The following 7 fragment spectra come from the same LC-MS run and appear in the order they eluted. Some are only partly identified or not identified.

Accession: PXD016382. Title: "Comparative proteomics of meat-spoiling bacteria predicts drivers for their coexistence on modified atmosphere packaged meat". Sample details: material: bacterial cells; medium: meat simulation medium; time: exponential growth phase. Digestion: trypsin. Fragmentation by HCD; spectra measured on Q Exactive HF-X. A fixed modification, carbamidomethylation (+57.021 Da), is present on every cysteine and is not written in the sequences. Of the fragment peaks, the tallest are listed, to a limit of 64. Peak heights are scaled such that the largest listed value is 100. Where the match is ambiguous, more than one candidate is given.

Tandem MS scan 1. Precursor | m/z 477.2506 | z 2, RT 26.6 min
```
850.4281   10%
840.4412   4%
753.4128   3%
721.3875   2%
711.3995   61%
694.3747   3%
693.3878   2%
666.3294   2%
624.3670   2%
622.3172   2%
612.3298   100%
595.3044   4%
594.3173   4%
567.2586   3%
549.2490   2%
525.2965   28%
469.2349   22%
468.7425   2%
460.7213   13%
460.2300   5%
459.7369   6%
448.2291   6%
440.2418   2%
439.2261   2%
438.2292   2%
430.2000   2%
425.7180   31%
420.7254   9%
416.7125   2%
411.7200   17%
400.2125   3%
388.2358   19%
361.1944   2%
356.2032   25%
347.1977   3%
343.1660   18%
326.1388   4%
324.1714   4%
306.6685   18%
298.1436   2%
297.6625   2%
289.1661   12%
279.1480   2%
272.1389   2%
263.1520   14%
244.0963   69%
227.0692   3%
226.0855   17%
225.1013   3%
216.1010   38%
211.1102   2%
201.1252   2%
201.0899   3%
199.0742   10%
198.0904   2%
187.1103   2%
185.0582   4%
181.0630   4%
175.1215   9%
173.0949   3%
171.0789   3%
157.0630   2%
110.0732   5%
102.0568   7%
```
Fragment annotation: no ion series assigned
Match: no reliable match

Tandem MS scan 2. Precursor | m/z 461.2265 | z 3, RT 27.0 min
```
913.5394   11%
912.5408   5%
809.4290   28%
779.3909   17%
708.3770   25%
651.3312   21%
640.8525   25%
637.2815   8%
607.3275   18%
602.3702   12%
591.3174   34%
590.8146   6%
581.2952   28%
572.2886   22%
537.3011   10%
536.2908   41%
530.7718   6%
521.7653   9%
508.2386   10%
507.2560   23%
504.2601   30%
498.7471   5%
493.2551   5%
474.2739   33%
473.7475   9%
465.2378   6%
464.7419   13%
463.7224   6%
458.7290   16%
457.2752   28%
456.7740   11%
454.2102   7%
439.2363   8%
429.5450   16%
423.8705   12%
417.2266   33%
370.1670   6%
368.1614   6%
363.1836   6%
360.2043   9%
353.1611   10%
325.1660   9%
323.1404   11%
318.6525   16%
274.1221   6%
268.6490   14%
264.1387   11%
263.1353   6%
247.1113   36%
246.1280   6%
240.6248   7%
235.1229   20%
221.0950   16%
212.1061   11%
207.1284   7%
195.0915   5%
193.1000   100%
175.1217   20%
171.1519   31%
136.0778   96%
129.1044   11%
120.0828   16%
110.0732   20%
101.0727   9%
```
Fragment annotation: 175.1217 (y1), 439.2363 (y3), 536.2908 (y4), 268.6490 (y4++), 607.3275 (y5), 708.3770 (y6), 809.4290 (y7), 473.7475 (y8++), 530.7718 (y10++), 581.2952 (y11++), 221.0950 (b2), 464.7419 (y8-H2O++), 465.2378 (y8-NH3++), 493.2551 (y9-H2O++), 521.7653 (y10-H2O++), 572.2886 (y11-H2O++), 193.1000 (a2), 195.0915 (int. GH), 353.1611 (int. TGGH), 110.0732 (Imm-H), 136.0778 (Imm-Y)
Match: GYTGGHTTAPTYR [99%]
Modifications: none | Bonds covered: 9 of 12 | Species: Carnobacterium divergens

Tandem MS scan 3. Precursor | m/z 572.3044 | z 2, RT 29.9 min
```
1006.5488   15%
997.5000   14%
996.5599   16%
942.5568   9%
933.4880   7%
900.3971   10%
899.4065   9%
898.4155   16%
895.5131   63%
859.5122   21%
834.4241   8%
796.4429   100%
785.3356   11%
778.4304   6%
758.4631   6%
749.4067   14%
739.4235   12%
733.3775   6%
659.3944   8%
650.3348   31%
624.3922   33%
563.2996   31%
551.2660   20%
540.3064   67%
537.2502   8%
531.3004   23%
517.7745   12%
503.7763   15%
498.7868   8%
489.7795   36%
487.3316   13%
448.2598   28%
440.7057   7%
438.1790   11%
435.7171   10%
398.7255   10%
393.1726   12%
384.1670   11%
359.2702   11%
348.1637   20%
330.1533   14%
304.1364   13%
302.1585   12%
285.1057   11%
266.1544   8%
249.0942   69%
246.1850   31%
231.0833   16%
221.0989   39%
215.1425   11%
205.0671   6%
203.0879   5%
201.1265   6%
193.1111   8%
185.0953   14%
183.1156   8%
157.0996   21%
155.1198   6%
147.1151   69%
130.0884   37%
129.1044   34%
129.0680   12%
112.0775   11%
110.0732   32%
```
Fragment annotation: 147.1151 (y1), 246.1850 (y2), 359.2702 (y3), 487.3316 (y4), 624.3922 (y5), 739.4235 (y6), 796.4429 (y7), 398.7255 (y7++), 895.5131 (y8), 448.2598 (y8++), 996.5599 (y9), 498.7868 (y9++), 249.0942 (b2), 348.1637 (b3), 785.3356 (b7), 393.1726 (b7++), 898.4155 (b8), 997.5000 (b9), 129.1044 (y1-H2O), 130.0884 (y1-NH3), 778.4304 (y7-H2O), 489.7795 (y9-H2O++), 185.0953 (b2-CH4SO), 231.0833 (b2-H2O), 330.1533 (b3-H2O), 384.1670 (b7-H2O++), 834.4241 (b8-CH4SO), 440.7057 (b8-H2O++), 933.4880 (b9-CH4SO), 221.0989 (a2), 540.3064 (prec-CH4SO++), 563.2996 (prec-H2O++), 157.0996 (int. VG), 183.1156 (int. TV-H2O), 201.1265 (int. TV), 438.1790 (int. GDHQ), 110.0732 (Imm-H)
Match: M[+15.9949]TVGDHQLVK [99%]
Modifications: oxidation on M1 | Bonds covered: 9 of 9 | Species: Carnobacterium divergens

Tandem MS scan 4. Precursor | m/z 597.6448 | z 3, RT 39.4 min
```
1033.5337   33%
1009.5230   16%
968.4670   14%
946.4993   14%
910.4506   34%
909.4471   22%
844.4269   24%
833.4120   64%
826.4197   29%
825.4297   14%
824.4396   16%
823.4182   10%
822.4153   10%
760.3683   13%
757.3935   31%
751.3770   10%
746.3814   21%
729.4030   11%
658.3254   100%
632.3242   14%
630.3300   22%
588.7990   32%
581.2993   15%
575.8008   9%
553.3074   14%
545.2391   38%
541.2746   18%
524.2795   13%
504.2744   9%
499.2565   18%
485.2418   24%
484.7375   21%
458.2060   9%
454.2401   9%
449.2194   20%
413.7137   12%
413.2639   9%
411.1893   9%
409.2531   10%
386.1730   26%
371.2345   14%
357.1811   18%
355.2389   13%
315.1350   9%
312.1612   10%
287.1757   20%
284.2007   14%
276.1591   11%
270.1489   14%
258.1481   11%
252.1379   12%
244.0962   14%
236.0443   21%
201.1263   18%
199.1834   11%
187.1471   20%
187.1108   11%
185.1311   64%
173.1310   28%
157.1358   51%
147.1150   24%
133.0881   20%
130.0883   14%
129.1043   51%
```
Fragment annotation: 147.1150 (y1), 276.1591 (y2), 504.2744 (y4), 746.3814 (y6), 833.4120 (y7), 946.4993 (y8), 1033.5337 (y9), 458.2060 (b4), 545.2391 (b5), 658.3254 (b6), 757.3935 (b7), 844.4269 (b8), 822.4153 (b15++), 129.1043 (y1-H2O), 130.0883 (y1-NH3), 258.1481 (y2-H2O), 826.4197 (b8-H2O), 413.7137 (b8-H2O++), 630.3300 (a6), 729.4030 (a7), 357.1811 (int. QEV)
Match: RGEDSLVSLSNQEVEK as its M+1 isotope [99%]
Modifications: none | Bonds covered: 10 of 15 | Species: Carnobacterium divergens

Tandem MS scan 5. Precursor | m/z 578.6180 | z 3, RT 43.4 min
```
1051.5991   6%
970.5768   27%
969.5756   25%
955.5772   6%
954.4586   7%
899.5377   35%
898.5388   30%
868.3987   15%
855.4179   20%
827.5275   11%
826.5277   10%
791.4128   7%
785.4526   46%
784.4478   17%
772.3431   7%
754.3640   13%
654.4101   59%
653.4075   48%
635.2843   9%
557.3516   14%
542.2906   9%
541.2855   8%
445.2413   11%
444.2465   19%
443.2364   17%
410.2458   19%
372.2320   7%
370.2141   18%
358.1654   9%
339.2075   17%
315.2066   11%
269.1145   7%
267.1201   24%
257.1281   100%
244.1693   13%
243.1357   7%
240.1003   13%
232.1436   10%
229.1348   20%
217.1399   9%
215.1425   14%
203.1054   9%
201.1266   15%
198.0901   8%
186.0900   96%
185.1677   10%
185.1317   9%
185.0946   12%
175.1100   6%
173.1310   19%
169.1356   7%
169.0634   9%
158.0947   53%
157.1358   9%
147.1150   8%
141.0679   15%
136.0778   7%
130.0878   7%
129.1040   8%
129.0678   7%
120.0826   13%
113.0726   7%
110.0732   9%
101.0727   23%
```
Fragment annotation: 232.1436 (y2), 635.2843 (y6), 772.3431 (y7), 243.1357 (b2), 358.1654 (b3), 158.0947 (y1-NH3), 868.3987 (y8-NH3), 215.1425 (a2), 110.0732 (Imm-H), 136.0778 (Imm-Y)
Match: LEDIVYDLHSSNDGR as its M+1 isotope [45%]

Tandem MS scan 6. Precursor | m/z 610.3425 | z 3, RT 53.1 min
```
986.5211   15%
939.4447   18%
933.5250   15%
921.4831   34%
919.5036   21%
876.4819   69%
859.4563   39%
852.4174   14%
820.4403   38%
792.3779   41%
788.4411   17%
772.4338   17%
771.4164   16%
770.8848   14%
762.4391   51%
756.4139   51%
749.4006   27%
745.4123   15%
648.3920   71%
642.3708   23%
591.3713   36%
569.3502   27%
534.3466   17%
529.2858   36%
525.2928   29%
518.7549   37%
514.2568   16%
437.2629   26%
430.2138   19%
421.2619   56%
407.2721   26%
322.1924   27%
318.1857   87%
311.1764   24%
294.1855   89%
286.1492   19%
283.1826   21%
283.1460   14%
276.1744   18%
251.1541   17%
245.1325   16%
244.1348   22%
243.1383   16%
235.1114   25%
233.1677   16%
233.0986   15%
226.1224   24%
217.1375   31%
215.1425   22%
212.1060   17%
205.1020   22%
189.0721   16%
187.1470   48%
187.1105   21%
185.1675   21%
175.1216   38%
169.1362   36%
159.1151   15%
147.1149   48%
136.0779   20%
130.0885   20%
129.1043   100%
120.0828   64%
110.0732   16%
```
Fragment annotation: 175.1216 (y1), 322.1924 (y2), 421.2619 (y3), 534.3466 (y4), 591.3713 (y5), 648.3920 (y6), 762.4391 (y7), 876.4819 (y8), 244.1348 (b2), 430.2138 (b3), 529.2858 (b4), 642.3708 (b5), 756.4139 (b7), 745.4123 (y7-NH3), 859.4563 (y8-NH3), 226.1224 (b2-H2O), 212.1060 (int. GGP), 311.1764 (int. PVN), 120.0828 (Imm-F)
Match: DKWVIGGPVNNGGIVFR as its M+1 isotope [99%]
Modifications: none | Bonds covered: 13 of 16

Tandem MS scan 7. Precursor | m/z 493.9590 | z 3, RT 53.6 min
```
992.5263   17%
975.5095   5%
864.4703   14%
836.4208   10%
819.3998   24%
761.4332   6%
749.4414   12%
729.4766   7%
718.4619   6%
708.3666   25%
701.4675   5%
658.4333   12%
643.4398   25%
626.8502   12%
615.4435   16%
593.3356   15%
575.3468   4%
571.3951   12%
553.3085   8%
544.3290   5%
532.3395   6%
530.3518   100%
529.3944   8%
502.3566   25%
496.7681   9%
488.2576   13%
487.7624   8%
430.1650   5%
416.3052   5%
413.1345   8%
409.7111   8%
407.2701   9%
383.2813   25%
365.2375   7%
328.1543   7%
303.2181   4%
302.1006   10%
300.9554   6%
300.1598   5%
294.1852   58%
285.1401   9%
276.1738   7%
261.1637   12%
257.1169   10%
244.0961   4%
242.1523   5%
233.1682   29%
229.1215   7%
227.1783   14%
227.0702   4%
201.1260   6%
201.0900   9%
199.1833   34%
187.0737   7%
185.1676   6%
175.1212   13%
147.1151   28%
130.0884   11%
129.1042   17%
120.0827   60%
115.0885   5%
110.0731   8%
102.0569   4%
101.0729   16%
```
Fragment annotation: 147.1151 (y1), 294.1852 (y2), 407.2701 (y3), 593.3356 (y5), 708.3666 (y6), 836.4208 (y7), 383.2813 (b3), 530.3518 (b4), 643.4398 (b5), 129.1042 (y1-H2O), 130.0884 (y1-NH3), 276.1738 (y2-H2O), 819.3998 (y7-NH3), 409.7111 (y7-H2O++), 502.3566 (a4), 615.4435 (a5), 187.0737 (int. GE), 199.1833 (int. IL-CO), 227.1783 (int. IL), 233.1682 (int. LF-CO), 242.1523 (int. IQ), 244.0961 (int. QD), 261.1637 (int. LF), 300.1598 (int. GEI), 302.1006 (int. DGE), 430.1650 (int. QDGE), 101.0729 (Imm-Q), 102.0569 (Imm-E), 120.0827 (Imm-F)
Match: RILFIQDGEIFK as its M+1 isotope [99%]
Modifications: none | Bonds covered: 8 of 11 | Species: Carnobacterium divergens